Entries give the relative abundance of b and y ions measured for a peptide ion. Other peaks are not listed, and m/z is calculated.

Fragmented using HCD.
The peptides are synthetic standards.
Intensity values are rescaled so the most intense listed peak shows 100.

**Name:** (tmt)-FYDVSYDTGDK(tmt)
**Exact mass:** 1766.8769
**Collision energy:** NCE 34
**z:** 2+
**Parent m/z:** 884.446
376.276[100.00] <y1>,377.239[39.99] <b1>
491.303[6.00] <y2>,540.302[16.00] <b2>
548.324[13.00] <y3>,649.372[58.98] <y4>
655.329[93.99] <b3>,754.397[22.00] <b4>
764.399[13.00] <y5>,841.429[14.00] <b5>
927.462[9.00] <y6>,1004.493[5.00] <b6>
1014.494[20.00] <y7>,1113.562[25.00] <y8>
1119.520[28.00] <b7>,1220.567[3.00] <b8>
1228.589[9.00] <y9>,1277.589[1.00] <b9>
1391.653[11.00] <y10>,1392.616[20.00] <b10>

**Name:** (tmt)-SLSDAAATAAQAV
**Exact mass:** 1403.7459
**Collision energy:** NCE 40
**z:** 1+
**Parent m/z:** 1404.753
317.202[29.00] <b1>,430.286[16.00] <b2>
517.318[11.00] <b3>,631.341[2.00] <y7>
632.345[100.00] <b4>,703.382[45.00] <b5>
773.415[3.00] <y9>,774.419[37.01] <b6>
845.457[18.99] <b7>,946.504[7.00] <b8>
1017.541[3.00] <b9>

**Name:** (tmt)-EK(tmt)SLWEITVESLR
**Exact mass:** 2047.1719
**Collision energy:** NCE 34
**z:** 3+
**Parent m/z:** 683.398
175.119[34.01] <y1>,288.203[3.00] <y2>
358.739[5.00] <b2^2>,359.213[9.00] <b1>
375.235[18.99] <y3>,402.255[17.00] <b3^2>
458.797[29.00] <b4^2>,504.278[7.00] <y4>
551.837[20.00] <b5^2>,603.346[9.00] <y5>
616.358[68.02] <b6^2>,672.900[27.00] <b7^2>
704.394[23.00] <y6>,723.424[25.00] <b8^2>
772.958[5.00] <b9^2>,803.503[4.00] <b3>
817.478[24.00] <y7>,837.479[16.00] <b10^2>
845.490[10.00] <y12^2>,880.995[9.00] <b11^2>
916.587[5.00] <b4>,937.537[10.00] <b12^2>
946.520[100.00] <y8>,1102.666[4.00] <b5>
1132.600[21.00] <y9>,1231.709[6.00] <b6>
1245.684[6.00] <y10>,1332.716[5.00] <y11>

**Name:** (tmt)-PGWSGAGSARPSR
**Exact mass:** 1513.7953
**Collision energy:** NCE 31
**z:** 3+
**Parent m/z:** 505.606
175.119[70.02] <y1>,180.106[2.50] <y3^2>
258.156[5.00] <y4^2>,293.675[10.00] <y5^2>
337.191[5.00] <y6^2>,359.204[60.01] <y3>
365.701[7.50] <y7^2>,384.244[17.50] <b2>
401.220[7.50] <y8^2>,429.731[7.50] <y9^2>
473.247[22.50] <y10^2>,515.305[5.00] <y4>
566.286[15.00] <y11^2>,570.324[47.51] <b3>
578.807[35.01] <b10^2>,586.342[10.00] <y5>
594.797[27.49] <y12^2>,657.356[42.50] <b4>
670.849[79.98] <b12^2>,714.377[100.00] <b5>
730.395[20.00] <y7>,785.414[30.00] <b6>
842.436[25.00] <b7>,858.454[5.00] <y9>
929.468[10.00] <b8>,1000.505[7.50] <b9>

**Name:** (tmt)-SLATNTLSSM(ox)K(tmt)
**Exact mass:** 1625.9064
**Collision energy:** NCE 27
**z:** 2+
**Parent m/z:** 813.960
317.202[72.02] <b1>,376.276[60.01] <y1>
430.286[93.02] <b2>,501.323[100.00] <b3>
523.311[15.00] <y2>,602.371[45.00] <b4>
610.343[31.01] <y3>,697.375[48.00] <y4>
716.414[34.01] <b5>,810.459[23.00] <y5>
817.462[49.00] <b6>,911.507[18.99] <y6>
930.546[48.00] <b7>,1017.578[15.00] <b8>
1025.550[13.00] <y7>,1104.610[10.00] <b9>
1126.598[29.00] <y8>,1197.635[22.00] <y9>
1310.719[9.00] <y10>

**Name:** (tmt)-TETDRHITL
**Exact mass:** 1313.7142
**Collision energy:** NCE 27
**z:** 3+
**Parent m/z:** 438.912
132.102[11.00] <y1>,233.150[29.00] <y2>
320.200[2.00] <y5^2>,416.722[11.00] <b5^2>
428.238[1.00] <y7^2>,460.260[4.00] <b2>
485.251[100.00] <b6^2>,541.793[58.98] <b7^2>
561.308[1.00] <b3>,592.317[24.00] <b8^2>
676.335[4.00] <b4>,832.436[2.00] <b5>

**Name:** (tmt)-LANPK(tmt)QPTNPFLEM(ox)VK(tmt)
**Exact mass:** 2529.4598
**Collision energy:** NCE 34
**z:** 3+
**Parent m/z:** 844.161
343.254[26.00] <b1>,376.276[41.99] <y1>
414.291[18.99] <b2>,475.344[18.01] <y2>
491.826[26.00] <b5^2>,528.334[34.01] <b3>
554.817[8.00] <y7^2>,555.855[98.00] <b6^2>
604.382[5.00] <b7^2>,622.380[8.00] <y3>
654.906[29.00] <b8^2>,711.927[100.00] <b9^2>
751.422[12.00] <y4>,760.453[10.00] <b10^2>
833.988[28.00] <b11^2>,864.506[8.00] <y5>
890.530[22.00] <b12^2>,955.051[15.00] <b13^2>
982.645[6.00] <b5>,1002.074[7.00] <y13^2>
1028.569[5.00] <b14^2>,1108.627[12.00] <y7>
1110.703[11.00] <b6>,1222.670[3.00] <y8>
1420.771[5.00] <y10>,1422.847[5.00] <b9>

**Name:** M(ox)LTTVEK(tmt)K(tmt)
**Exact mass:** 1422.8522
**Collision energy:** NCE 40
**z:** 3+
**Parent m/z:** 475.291
261.127[38.99] <b2>,362.174[6.00] <b3>
367.270[45.00] <y2^2>,376.276[83.98] <y1>
431.792[77.98] <y3^2>,481.326[64.01] <y4^2>
531.850[89.99] <y5^2>,582.374[100.00] <y6^2>
638.916[13.00] <y7^2>,733.534[4.00] <y2>
862.576[9.00] <y3>,961.645[5.00] <y4>

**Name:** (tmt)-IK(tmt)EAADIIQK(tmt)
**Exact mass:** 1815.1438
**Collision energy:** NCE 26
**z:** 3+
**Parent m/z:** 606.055
309.213[4.00] <y3^2>,343.254[1.00] <b1>
350.760[3.00] <b2^2>,376.276[10.00] <y1>
415.281[11.00] <b3^2>,450.800[9.00] <b4^2>
486.318[12.00] <b5^2>,504.334[27.00] <y2>
543.832[100.00] <b6^2>,600.374[81.01] <b7^2>
617.418[23.00] <y3>,656.916[56.01] <b8^2>
720.945[14.00] <b9^2>,730.502[30.00] <y4>
737.456[6.00] <y9^2>,845.529[4.00] <y5>
916.567[3.00] <y6>,987.604[3.00] <y7>
1086.656[1.00] <b6>

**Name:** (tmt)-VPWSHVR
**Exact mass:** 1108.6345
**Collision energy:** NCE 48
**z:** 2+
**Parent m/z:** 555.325
175.119[100.00] <y1>,274.187[17.00] <y2>
329.239[89.99] <b1>,411.246[11.00] <y3>
426.291[10.00] <b2>,498.278[15.00] <y4>
612.371[16.00] <b3>,684.358[8.00] <y5>
699.403[21.00] <b4>,781.410[34.01] <y6>

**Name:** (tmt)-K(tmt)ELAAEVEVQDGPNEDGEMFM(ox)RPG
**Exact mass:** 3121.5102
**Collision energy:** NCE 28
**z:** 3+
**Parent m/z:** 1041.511
173.092[4.88] <y2>,329.193[7.32] <y3>
358.739[2.44] <b2^2>,415.281[2.44] <b3^2>
450.800[4.88] <b4^2>,476.229[4.88] <y4>
486.318[4.88] <b5^2>,550.839[29.27] <b6^2>
600.374[31.71] <b7^2>,623.297[9.75] <y5>
664.895[100.00] <b8^2>,698.287[9.75] <y12^2>
714.429[58.54] <b9^2>,726.798[7.32] <y13^2>
754.337[9.75] <y6>,778.458[41.46] <b10^2>
835.972[73.19] <b11^2>,848.341[4.88] <y15^2>
864.483[24.39] <b12^2>,900.592[2.44] <b4>
940.402[14.64] <y8>,970.030[4.88] <b14^2>
1034.552[7.32] <b15^2>,1055.428[9.75] <y9>
1092.065[9.75] <b16^2>,1100.672[7.32] <b6>
1184.471[4.88] <y10>,1185.097[4.88] <b18^2>
1199.740[4.88] <b7>,1250.618[2.44] <b19^2>
1328.783[9.75] <b8>,1395.567[4.88] <y12>
1427.851[7.32] <b9>,1452.588[9.75] <y13>
1555.910[2.44] <b10>,1567.615[2.44] <y14>
1695.674[2.44] <y15>

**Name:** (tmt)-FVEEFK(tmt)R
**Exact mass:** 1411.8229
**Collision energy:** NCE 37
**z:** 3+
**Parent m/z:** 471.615
175.119[96.00] <y1>,266.692[4.00] <y2^2>
340.226[91.02] <y3^2>,377.239[27.00] <b1>
404.748[100.00] <y4^2>,469.269[10.00] <y5^2>
476.307[48.00] <b2>,518.803[22.00] <y6^2>
605.350[70.02] <b3>,619.863[77.98] <b6^2>
734.392[48.00] <b4>,881.461[6.00] <b5>
937.530[2.00] <y5>